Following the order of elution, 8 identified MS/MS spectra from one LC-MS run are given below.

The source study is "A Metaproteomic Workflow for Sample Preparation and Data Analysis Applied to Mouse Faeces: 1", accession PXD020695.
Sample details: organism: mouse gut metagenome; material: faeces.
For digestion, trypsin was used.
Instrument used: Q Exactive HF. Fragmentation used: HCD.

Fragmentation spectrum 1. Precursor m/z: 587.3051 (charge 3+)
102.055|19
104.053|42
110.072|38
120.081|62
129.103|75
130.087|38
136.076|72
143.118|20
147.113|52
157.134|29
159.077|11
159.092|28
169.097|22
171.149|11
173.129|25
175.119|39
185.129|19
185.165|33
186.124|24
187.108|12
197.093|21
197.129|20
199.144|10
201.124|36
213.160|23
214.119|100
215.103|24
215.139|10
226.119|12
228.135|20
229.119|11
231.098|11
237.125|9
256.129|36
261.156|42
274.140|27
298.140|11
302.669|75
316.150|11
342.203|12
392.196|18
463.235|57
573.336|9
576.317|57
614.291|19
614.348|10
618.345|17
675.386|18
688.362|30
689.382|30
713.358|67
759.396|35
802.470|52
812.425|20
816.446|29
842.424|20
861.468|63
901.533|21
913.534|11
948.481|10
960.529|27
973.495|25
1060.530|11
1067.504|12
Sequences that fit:
* VNDREVVDGTVIAMNK [99%]
Stretches of unproven order: V1-N2, D3-E5, D8-T10
Explained peaks:
102.055|19 = imm(E)
104.053|42 = imm(M)
110.072|38 = ?
120.081|62 = ?
129.103|75 = y(1)-H2O
130.087|38 = y(1)-NH3
136.076|72 = ?
143.118|20 = ?
147.113|52 = y(1)
157.134|29 = ?
159.077|11 = ?
159.092|28 = ?
169.097|22 = ?
171.149|11 = ?
173.129|25 = ?
175.119|39 = ?
185.129|19 = ?
185.165|33 = ?
186.124|24 = a(2)
187.108|12 = ?
197.093|21 = b(2)-NH3
197.129|20 = ?
199.144|10 = ?
201.124|36 = ?
213.160|23 = ?
214.119|100 = b(2)
215.103|24 = ?
215.139|10 = ?
226.119|12 = ?
228.135|20 = ?
229.119|11 = ?
231.098|11 = ?
237.125|9 = ?
256.129|36 = ?
261.156|42 = y(2)
274.140|27 = ?
298.140|11 = ?
302.669|75 = ?
316.150|11 = ?
342.203|12 = ?
392.196|18 = y(3)
463.235|57 = y(4)
573.336|9 = ?
576.317|57 = y(5)
614.291|19 = b(5)
614.348|10 = ?
618.345|17 = ?
675.386|18 = y(6)
688.362|30 = ?
689.382|30 = ?
713.358|67 = b(6)
759.396|35 = ?
802.470|52 = ?
812.425|20 = b(7)
816.446|29 = ?
842.424|20 = ?
861.468|63 = ?
901.533|21 = ?
913.534|11 = ?
948.481|10 = y(9)
960.529|27 = ?
973.495|25 = ?
1060.530|11 = ?
1067.504|12 = b(10)-H2O

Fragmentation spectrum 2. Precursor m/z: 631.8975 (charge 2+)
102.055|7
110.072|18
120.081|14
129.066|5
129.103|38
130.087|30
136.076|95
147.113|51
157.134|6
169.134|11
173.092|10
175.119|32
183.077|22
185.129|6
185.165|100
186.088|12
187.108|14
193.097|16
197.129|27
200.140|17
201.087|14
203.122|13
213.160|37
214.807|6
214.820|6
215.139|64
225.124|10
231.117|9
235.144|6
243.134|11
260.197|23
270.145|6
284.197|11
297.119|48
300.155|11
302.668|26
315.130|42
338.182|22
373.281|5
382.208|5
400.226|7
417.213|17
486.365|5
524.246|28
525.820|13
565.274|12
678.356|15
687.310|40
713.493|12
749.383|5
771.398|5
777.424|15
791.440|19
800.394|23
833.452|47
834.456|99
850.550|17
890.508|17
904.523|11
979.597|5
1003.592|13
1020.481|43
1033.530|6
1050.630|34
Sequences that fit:
* VIAEHNLLLIK [99%]
Stretches of unproven order: V1-I2, N6-L7
Explained peaks:
102.055|7 = imm(E)
110.072|18 = imm(H)
120.081|14 = ?
129.066|5 = ?
129.103|38 = y(1)-H2O
130.087|30 = y(1)-NH3
136.076|95 = ?
147.113|51 = y(1)
157.134|6 = ?
169.134|11 = ?
173.092|10 = ?
175.119|32 = ?
183.077|22 = ?
185.129|6 = ?
185.165|100 = a(2)
186.088|12 = ?
187.108|14 = ?
193.097|16 = ?
197.129|27 = ?
200.140|17 = ?
201.087|14 = ?
203.122|13 = ?
213.160|37 = b(2)
214.807|6 = ?
214.820|6 = ?
215.139|64 = ?
225.124|10 = ?
231.117|9 = ?
235.144|6 = ?
243.134|11 = ?
260.197|23 = y(2)
270.145|6 = ?
284.197|11 = b(3)
297.119|48 = ?
300.155|11 = ?
302.668|26 = ?
315.130|42 = ?
338.182|22 = ?
373.281|5 = y(3)
382.208|5 = ?
400.226|7 = ?
417.213|17 = ?
486.365|5 = y(4)
524.246|28 = ?
525.820|13 = y(9)(2+)
565.274|12 = ?
678.356|15 = ?
687.310|40 = ?
713.493|12 = y(6)
749.383|5 = ?
771.398|5 = ?
777.424|15 = b(7)
791.440|19 = ?
800.394|23 = ?
833.452|47 = ?
834.456|99 = ?
850.550|17 = y(7)
890.508|17 = b(8)
904.523|11 = ?
979.597|5 = y(8)
1003.592|13 = b(9)
1020.481|43 = ?
1033.530|6 = ?
1050.630|34 = y(9)

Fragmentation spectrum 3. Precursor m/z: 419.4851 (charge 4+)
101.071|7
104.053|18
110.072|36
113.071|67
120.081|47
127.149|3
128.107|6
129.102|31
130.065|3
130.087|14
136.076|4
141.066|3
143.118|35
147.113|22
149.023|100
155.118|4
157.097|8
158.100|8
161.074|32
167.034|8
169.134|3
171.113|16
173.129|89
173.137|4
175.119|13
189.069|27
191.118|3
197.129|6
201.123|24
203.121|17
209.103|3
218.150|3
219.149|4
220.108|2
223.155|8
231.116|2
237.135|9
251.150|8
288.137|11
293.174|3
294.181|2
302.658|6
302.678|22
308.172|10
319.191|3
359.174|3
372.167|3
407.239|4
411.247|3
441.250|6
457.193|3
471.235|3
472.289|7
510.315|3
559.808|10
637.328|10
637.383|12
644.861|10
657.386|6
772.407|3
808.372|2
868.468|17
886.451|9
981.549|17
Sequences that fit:
* VGMVAVHLYRPFSAK [99%]
Stretches of unproven order: V1-G2, A5-V6, Y9-S13
Explained peaks:
101.071|7 = ?
104.053|18 = imm(M)
110.072|36 = imm(H)
113.071|67 = ?
120.081|47 = imm(F)
127.149|3 = ?
128.107|6 = ?
129.102|31 = a(2)
130.065|3 = ?
130.087|14 = y(1)-NH3
136.076|4 = imm(Y)
141.066|3 = ?
143.118|35 = ?
147.113|22 = y(1)
149.023|100 = ?
155.118|4 = ?
157.097|8 = b(2)
158.100|8 = ?
161.074|32 = ?
167.034|8 = ?
169.134|3 = ?
171.113|16 = ?
173.129|89 = ?
173.137|4 = ?
175.119|13 = ?
189.069|27 = ?
191.118|3 = ?
197.129|6 = ?
201.123|24 = y(2)-NH3
203.121|17 = ?
209.103|3 = ?
218.150|3 = y(2)
219.149|4 = ?
220.108|2 = ?
223.155|8 = ?
231.116|2 = ?
237.135|9 = ?
251.150|8 = ?
288.137|11 = b(3)
293.174|3 = ?
294.181|2 = ?
302.658|6 = ?
302.678|22 = ?
308.172|10 = internal AVH
319.191|3 = ?
359.174|3 = internal GMVA
372.167|3 = ?
407.239|4 = internal VAVH
411.247|3 = ?
441.250|6 = ?
457.193|3 = ?
471.235|3 = ?
472.289|7 = ?
510.315|3 = ?
559.808|10 = y(9)(2+)
637.328|10 = ?
637.383|12 = ?
644.861|10 = y(11)(2+)
657.386|6 = ?
772.407|3 = ?
808.372|2 = ?
868.468|17 = y(7)
886.451|9 = ?
981.549|17 = y(8)

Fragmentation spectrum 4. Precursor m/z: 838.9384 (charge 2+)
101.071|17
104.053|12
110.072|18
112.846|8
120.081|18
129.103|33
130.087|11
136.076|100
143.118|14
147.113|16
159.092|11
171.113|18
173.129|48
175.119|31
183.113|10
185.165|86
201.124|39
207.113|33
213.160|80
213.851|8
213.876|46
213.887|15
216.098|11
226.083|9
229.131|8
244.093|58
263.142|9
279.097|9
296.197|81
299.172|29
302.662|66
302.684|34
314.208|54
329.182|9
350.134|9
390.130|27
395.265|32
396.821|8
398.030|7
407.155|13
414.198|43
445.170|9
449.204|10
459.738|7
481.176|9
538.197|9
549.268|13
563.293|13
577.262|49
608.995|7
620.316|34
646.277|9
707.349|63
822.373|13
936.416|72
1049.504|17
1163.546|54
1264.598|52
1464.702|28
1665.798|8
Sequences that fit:
* VITVTNLNDSGPGSFR [99%]
Stretches of unproven order: V1-I2, P12-F15
Explained peaks:
101.071|17 = ?
104.053|12 = ?
110.072|18 = ?
112.846|8 = ?
120.081|18 = imm(F)
129.103|33 = ?
130.087|11 = ?
136.076|100 = ?
143.118|14 = ?
147.113|16 = ?
159.092|11 = ?
171.113|18 = ?
173.129|48 = internal TV-CO
175.119|31 = y(1)
183.113|10 = internal TV-H2O
185.165|86 = a(2)
201.124|39 = internal TV
207.113|33 = ?
213.160|80 = b(2)
213.851|8 = ?
213.876|46 = ?
213.887|15 = ?
216.098|11 = internal TN
226.083|9 = ?
229.131|8 = ?
244.093|58 = ?
263.142|9 = ?
279.097|9 = ?
296.197|81 = b(3)-H2O
299.172|29 = ?
302.662|66 = ?
302.684|34 = ?
314.208|54 = b(3)
329.182|9 = internal TNL
350.134|9 = ?
390.130|27 = ?
395.265|32 = b(4)-H2O
396.821|8 = ?
398.030|7 = ?
407.155|13 = ?
414.198|43 = ?
445.170|9 = ?
449.204|10 = ?
459.738|7 = ?
481.176|9 = ?
538.197|9 = ?
549.268|13 = ?
563.293|13 = y(5)
577.262|49 = ?
608.995|7 = ?
620.316|34 = y(6)
646.277|9 = ?
707.349|63 = y(7)
822.373|13 = y(8)
936.416|72 = y(9)
1049.504|17 = y(10)
1163.546|54 = y(11)
1264.598|52 = y(12)
1464.702|28 = y(14)
1665.798|8 = ?

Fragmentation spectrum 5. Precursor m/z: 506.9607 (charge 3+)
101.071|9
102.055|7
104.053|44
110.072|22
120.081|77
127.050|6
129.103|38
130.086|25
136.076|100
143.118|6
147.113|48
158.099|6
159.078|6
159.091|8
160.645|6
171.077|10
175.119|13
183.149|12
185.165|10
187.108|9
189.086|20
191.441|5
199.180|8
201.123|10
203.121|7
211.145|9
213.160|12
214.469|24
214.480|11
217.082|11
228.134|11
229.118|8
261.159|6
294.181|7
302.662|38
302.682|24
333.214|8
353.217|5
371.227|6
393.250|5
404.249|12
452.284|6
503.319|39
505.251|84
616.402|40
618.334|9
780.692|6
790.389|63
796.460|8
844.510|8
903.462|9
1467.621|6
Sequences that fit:
* RYANIGDIIVASVK [99%]
Stretches of unproven order: R1-N4, S12-V13
Explained peaks:
101.071|9 = ?
102.055|7 = ?
104.053|44 = ?
110.072|22 = ?
120.081|77 = ?
127.050|6 = ?
129.103|38 = y(1)-H2O
130.086|25 = y(1)-NH3
136.076|100 = imm(Y)
143.118|6 = ?
147.113|48 = y(1)
158.099|6 = ?
159.078|6 = internal AS
159.091|8 = ?
160.645|6 = ?
171.077|10 = ?
175.119|13 = ?
183.149|12 = ?
185.165|10 = internal IV-CO
187.108|9 = internal SV
189.086|20 = ?
191.441|5 = ?
199.180|8 = ?
201.123|10 = internal DI-CO
203.121|7 = ?
211.145|9 = ?
213.160|12 = internal IV
214.469|24 = ?
214.480|11 = ?
217.082|11 = ?
228.134|11 = internal NI
229.118|8 = internal DI
261.159|6 = ?
294.181|7 = ?
302.662|38 = ?
302.682|24 = ?
333.214|8 = y(3)
353.217|5 = ?
371.227|6 = internal IVAS
393.250|5 = ?
404.249|12 = y(4)
452.284|6 = ?
503.319|39 = y(5)
505.251|84 = b(4)
616.402|40 = y(6)
618.334|9 = b(5)
780.692|6 = ?
790.389|63 = b(7)
796.460|8 = ?
844.510|8 = y(8)
903.462|9 = b(8)
1467.621|6 = ?

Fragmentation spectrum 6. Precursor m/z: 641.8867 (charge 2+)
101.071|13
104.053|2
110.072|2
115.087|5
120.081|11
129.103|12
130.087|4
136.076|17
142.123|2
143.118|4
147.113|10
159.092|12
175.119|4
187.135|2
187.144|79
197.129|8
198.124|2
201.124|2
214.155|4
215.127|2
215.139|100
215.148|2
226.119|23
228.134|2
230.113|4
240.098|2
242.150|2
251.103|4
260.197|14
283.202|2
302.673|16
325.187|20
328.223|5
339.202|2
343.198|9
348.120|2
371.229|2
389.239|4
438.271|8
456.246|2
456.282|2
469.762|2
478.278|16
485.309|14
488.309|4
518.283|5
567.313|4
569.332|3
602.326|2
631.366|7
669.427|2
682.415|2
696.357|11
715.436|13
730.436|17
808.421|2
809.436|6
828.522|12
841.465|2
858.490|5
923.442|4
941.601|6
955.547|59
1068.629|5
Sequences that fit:
* TLIPQVIEELK [99%]
Stretches of unproven order: T1-L2
Explained peaks:
101.071|13 = imm(Q)
104.053|2 = ?
110.072|2 = ?
115.087|5 = ?
120.081|11 = ?
129.103|12 = y(1)-H2O
130.087|4 = y(1)-NH3
136.076|17 = ?
142.123|2 = ?
143.118|4 = ?
147.113|10 = y(1)
159.092|12 = ?
175.119|4 = ?
187.135|2 = ?
187.144|79 = a(2)
197.129|8 = b(2)-H2O
198.124|2 = internal PQ-CO
201.124|2 = ?
214.155|4 = ?
215.127|2 = ?
215.139|100 = b(2)
215.148|2 = ?
226.119|23 = internal PQ
228.134|2 = internal QV
230.113|4 = ?
240.098|2 = ?
242.150|2 = ?
251.103|4 = ?
260.197|14 = y(2)
283.202|2 = ?
302.673|16 = ?
325.187|20 = internal PQV
328.223|5 = b(3)
339.202|2 = internal IPQ
343.198|9 = ?
348.120|2 = ?
371.229|2 = y(3)-H2O
389.239|4 = y(3)
438.271|8 = internal IPQV
456.246|2 = ?
456.282|2 = ?
469.762|2 = y(8)-NH3(2+)
478.278|16 = y(8)(2+)
485.309|14 = ?
488.309|4 = ?
518.283|5 = y(4)
567.313|4 = internal PQVIE
569.332|3 = ?
602.326|2 = ?
631.366|7 = y(5)
669.427|2 = ?
682.415|2 = ?
696.357|11 = internal PQVIEE
715.436|13 = ?
730.436|17 = y(6)
808.421|2 = ?
809.436|6 = ?
828.522|12 = ?
841.465|2 = y(7)-NH3
858.490|5 = y(7)
923.442|4 = ?
941.601|6 = ?
955.547|59 = y(8)
1068.629|5 = y(9)
Probably mixed in: ITQIIGAVLDIK [z=2] - b(3) 343.198, b(4) 456.282, y(4) 488.309, y(7) 715.436, y(8) 828.522, y(9) 941.601

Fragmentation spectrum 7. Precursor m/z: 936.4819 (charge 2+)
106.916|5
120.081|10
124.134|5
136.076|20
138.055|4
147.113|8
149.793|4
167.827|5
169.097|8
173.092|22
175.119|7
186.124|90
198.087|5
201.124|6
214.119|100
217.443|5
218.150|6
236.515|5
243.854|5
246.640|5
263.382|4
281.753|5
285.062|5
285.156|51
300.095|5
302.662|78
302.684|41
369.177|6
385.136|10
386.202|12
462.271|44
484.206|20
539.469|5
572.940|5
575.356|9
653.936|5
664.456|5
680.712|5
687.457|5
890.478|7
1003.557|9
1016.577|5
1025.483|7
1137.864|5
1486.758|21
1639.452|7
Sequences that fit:
* NVATPGDDVIWEIPFAK [99%]
Stretches of unproven order: N1-V2, P5-V9, W11-E12, P14-F15
Explained peaks:
106.916|5 = ?
120.081|10 = imm(F)
124.134|5 = ?
136.076|20 = ?
138.055|4 = ?
147.113|8 = y(1)
149.793|4 = ?
167.827|5 = ?
169.097|8 = ?
173.092|22 = internal AT
175.119|7 = ?
186.124|90 = a(2)
198.087|5 = ?
201.124|6 = y(2)-NH3
214.119|100 = b(2)
217.443|5 = ?
218.150|6 = y(2)
236.515|5 = ?
243.854|5 = ?
246.640|5 = ?
263.382|4 = ?
281.753|5 = ?
285.062|5 = ?
285.156|51 = b(3)
300.095|5 = ?
302.662|78 = ?
302.684|41 = ?
369.177|6 = b(4)-NH3
385.136|10 = internal PGDD
386.202|12 = b(4)
462.271|44 = y(4)
484.206|20 = internal PGDDV
539.469|5 = ?
572.940|5 = ?
575.356|9 = y(5)
653.936|5 = ?
664.456|5 = ?
680.712|5 = ?
687.457|5 = ?
890.478|7 = y(7)
1003.557|9 = y(8)
1016.577|5 = ?
1025.483|7 = ?
1137.864|5 = ?
1486.758|21 = y(13)
1639.452|7 = ?

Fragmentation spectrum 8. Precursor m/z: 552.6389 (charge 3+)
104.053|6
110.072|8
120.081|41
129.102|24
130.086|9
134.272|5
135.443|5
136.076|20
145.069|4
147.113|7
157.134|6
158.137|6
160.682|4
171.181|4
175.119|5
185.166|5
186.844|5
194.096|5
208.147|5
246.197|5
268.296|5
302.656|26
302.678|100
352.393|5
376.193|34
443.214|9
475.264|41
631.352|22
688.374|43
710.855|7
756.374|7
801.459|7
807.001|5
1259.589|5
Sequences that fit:
* LAEELAEVLGGVVGGSR [99%]
Stretches of unproven order: L1-E4, L5-E7, G11-V12, G14-S16
Explained peaks:
104.053|6 = ?
110.072|8 = ?
120.081|41 = ?
129.102|24 = ?
130.086|9 = ?
134.272|5 = ?
135.443|5 = ?
136.076|20 = ?
145.069|4 = ?
147.113|7 = ?
157.134|6 = a(2)
158.137|6 = ?
160.682|4 = ?
171.181|4 = ?
175.119|5 = y(1)
185.166|5 = ?
186.844|5 = ?
194.096|5 = ?
208.147|5 = ?
246.197|5 = ?
268.296|5 = ?
302.656|26 = ?
302.678|100 = ?
352.393|5 = ?
376.193|34 = y(4)
443.214|9 = b(4)
475.264|41 = y(5)
631.352|22 = y(7)
688.374|43 = y(8)
710.855|7 = ?
756.374|7 = b(7)
801.459|7 = y(9)
807.001|5 = ?
1259.589|5 = ?